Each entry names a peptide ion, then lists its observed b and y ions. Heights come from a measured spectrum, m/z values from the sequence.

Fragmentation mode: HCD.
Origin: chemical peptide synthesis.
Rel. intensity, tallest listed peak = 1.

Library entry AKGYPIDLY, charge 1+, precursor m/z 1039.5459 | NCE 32
(182.081) 0.05 (y1)
(200.139) 0.10 (b2)
(257.161) 0.05 (b3)
(295.165) 0.03 (y2)
(410.192) 0.05 (y3)
(420.224) 0.20 (b4)
(517.277) 0.06 (b5)
(523.276) 0.01 (y4)
(620.329) 1.00 (y5)
(630.361) 0.17 (b6)
(745.388) 0.26 (b7)
(783.392) 0.09 (y6)
(858.472) 0.18 (b8)
(968.509) 0.06 (y8)

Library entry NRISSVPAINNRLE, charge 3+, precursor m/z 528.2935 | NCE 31
(148.060) 0.16 (y1)
(261.145) 0.03 (y2)
(271.151) 0.02 (b2)
(329.188) 0.03 (b6++)
(377.714) 0.09 (b7++)
(379.711) 0.05 (y6++)
(384.235) 0.02 (b3)
(413.233) 0.03 (b8++)
(417.246) 0.03 (y3)
(463.756) 0.92 (y8++)
(471.267) 0.01 (b4)
(513.291) 0.01 (y9++)
(531.289) 0.13 (y4)
(558.299) 0.38 (b5)
(645.331) 0.61 (y5)
(657.368) 1.00 (b6)
(661.868) 0.05 (b12++)
(718.410) 0.02 (b13++)
(758.416) 0.34 (y6)
(825.458) 0.32 (b8)
(829.453) 0.26 (y7)
(926.505) 0.30 (y8)
(938.542) 0.02 (b9)

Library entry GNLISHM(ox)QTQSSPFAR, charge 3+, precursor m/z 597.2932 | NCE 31
(172.072) 0.74 (b2)
(175.119) 0.14 (y1)
(245.642) 0.16 (y4++)
(246.156) 0.03 (y2)
(285.156) 0.42 (b3)
(393.224) 0.10 (y3)
(398.240) 0.04 (b4)
(490.277) 0.72 (y4)
(499.740) 0.07 (b9++)
(577.309) 0.40 (y5)
(653.304) 0.25 (y11++)
(664.341) 1.00 (y6)
(696.820) 0.52 (y12++)
(753.362) 0.34 (y13++)
(769.366) 0.04 (b7)
(792.400) 0.50 (y7)
(809.904) 0.17 (y14++)
(893.448) 0.23 (y8)
(897.425) 0.04 (b8)
(998.472) 0.03 (b9)
(1021.506) 0.17 (y9)
(1168.542) 0.12 (y10)

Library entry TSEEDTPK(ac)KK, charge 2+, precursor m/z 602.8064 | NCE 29
(147.113) 0.10 (y1)
(189.087) 0.52 (b2)
(318.130) 0.16 (b3)
(508.767) 0.82 (y8++)
(542.366) 0.45 (y4)
(552.283) 1.00 (y9++)
(562.199) 0.17 (b5)
(643.414) 0.52 (y5)
(758.441) 0.54 (y6)
(887.483) 0.62 (y7)
(1016.526) 0.76 (y8)

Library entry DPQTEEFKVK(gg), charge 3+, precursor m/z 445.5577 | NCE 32
(213.087) 1.00 (b2)
(261.156) 0.49 (y1)
(318.197) 0.05 (y4++)
(341.146) 0.50 (b3)
(360.224) 0.52 (y2)
(442.193) 0.19 (b4)
(488.319) 0.36 (y3)
(571.236) 0.21 (b5)
(635.388) 0.34 (y4)
(700.278) 0.33 (b6)
(764.430) 0.26 (y5)
(893.473) 0.09 (y6)
(1074.510) 0.06 (b9)

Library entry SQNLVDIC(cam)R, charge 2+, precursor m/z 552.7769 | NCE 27
(175.119) 0.05 (y1)
(216.098) 0.72 (b2)
(330.141) 0.31 (b3)
(335.150) 0.10 (y2)
(443.225) 0.20 (b4)
(448.234) 0.18 (y3)
(509.261) 0.02 (y8++)
(542.293) 0.03 (b5)
(563.261) 0.64 (y4)
(662.329) 0.86 (y5)
(775.413) 0.31 (y6)
(889.456) 1.00 (y7)

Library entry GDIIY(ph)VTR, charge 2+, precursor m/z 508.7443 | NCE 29
(173.056) 0.04 (b2)
(175.119) 0.05 (y1)
(276.167) 0.07 (y2)
(286.140) 0.23 (b3)
(366.178) 0.27 (y5++)
(375.235) 0.11 (y3)
(399.224) 0.01 (b4)
(422.720) 0.19 (y6++)
(618.265) 1.00 (y4)
(731.349) 0.91 (y5)
(844.433) 0.11 (y6)

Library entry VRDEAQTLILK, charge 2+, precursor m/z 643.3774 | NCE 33
(147.113) 0.58 (y1)
(256.177) 0.04 (b2)
(260.197) 0.69 (y2)
(350.175) 0.04 (b6++)
(371.204) 0.03 (b3)
(373.281) 0.17 (y3)
(400.698) 0.29 (b7++)
(457.241) 0.09 (b8++)
(699.342) 0.17 (b6)
(800.390) 0.56 (b7)
(913.474) 1.00 (b8)
(1026.558) 0.84 (b9)
(1030.578) 0.04 (y9)
(1139.642) 0.32 (b10)